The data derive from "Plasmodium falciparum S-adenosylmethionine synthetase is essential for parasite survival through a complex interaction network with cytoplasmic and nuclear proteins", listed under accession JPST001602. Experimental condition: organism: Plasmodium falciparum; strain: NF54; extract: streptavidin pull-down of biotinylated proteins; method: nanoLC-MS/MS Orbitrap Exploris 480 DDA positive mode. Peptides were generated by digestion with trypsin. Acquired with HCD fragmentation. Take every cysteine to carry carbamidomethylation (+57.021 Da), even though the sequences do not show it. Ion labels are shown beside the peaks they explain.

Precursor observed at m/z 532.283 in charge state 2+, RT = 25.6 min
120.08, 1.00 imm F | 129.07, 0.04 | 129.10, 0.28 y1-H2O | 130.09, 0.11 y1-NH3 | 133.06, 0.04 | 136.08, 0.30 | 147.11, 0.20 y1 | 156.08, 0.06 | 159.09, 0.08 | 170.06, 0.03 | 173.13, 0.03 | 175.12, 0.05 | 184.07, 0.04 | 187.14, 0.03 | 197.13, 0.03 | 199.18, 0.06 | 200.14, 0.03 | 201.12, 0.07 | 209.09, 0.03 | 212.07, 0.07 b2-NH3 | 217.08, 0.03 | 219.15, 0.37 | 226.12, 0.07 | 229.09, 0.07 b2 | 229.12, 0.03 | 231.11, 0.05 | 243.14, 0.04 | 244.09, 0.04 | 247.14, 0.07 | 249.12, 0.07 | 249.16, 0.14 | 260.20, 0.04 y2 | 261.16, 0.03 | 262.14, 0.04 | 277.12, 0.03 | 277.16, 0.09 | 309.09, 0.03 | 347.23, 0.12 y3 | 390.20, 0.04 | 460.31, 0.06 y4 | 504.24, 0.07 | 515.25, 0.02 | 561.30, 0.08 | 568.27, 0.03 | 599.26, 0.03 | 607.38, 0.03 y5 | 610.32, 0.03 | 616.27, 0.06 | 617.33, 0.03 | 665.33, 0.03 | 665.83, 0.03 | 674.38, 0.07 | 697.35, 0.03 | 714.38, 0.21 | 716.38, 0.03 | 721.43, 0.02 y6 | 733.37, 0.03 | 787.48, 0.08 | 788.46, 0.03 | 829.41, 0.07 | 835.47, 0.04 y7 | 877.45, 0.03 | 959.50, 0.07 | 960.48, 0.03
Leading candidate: NNNNFISLK
Reliability: secure, 99%
Modified residues: none
Matched intensity: 39%
Cleavages seen: 7 of 8
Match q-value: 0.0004
Neutral mass: 1062.551 Da